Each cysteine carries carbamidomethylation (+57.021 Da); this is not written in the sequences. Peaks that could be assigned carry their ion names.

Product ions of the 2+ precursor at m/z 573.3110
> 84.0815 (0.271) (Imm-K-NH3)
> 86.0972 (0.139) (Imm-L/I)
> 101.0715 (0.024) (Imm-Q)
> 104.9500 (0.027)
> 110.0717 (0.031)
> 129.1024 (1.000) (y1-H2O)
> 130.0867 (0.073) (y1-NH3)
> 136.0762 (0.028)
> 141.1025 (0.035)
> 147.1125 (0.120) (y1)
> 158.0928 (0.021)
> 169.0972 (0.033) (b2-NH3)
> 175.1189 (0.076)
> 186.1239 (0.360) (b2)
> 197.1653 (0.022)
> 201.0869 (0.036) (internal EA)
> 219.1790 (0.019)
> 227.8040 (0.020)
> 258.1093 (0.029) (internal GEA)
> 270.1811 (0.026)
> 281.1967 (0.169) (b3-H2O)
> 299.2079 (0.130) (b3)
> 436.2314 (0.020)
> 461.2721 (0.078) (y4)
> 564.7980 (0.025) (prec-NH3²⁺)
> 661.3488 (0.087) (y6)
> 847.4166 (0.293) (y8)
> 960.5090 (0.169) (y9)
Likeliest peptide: GKLGEAESQVK
Reliability: confident, 99%
Theoretical neutral mass: 1144.6088 Da
Intensity explained: 90%
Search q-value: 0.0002
From protein: Uncharacterized protein (MXAN_5727, Q1D0F8)
Position in protein: 148-158
Taxon: Myxococcus xanthus
Order taken from the database: G1-K2, G4-E5, A6-E7, S8-V10

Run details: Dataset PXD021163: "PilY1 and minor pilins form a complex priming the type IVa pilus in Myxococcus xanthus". The origin of the sample is Myxococcus xanthus DK 1622. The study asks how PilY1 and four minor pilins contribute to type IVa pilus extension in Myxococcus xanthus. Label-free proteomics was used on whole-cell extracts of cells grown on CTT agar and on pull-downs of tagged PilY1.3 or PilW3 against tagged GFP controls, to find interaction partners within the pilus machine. Conditions of this sample: strain: DK1622 derivative. The proteins underwent trypsin digestion. Spectra were acquired on Q Exactive.